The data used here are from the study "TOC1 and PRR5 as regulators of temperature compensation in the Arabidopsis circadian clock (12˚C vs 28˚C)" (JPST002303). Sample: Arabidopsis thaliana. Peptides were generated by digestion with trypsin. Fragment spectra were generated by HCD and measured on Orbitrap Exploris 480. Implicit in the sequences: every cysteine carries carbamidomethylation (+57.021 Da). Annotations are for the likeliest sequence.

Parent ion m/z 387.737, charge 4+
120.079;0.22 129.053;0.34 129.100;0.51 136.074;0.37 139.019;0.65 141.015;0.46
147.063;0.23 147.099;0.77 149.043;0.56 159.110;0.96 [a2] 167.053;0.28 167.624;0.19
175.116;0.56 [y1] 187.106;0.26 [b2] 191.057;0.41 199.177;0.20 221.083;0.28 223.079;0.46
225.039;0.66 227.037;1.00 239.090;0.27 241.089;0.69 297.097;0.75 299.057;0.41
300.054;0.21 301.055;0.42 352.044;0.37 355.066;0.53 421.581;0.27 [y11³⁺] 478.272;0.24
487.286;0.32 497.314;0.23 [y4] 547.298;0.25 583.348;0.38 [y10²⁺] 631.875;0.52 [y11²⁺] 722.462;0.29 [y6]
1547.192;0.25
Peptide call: VSVPSVEKPKPKPR - 90%
Modifications: none
Elemental formula: C70H122N20O19
Monoisotopic mass: 1546.9195 Da
Share of listed intensity explained: 22%
Cleavages seen: 6 of 13
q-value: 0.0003
Neutral mass: 1546.919 Da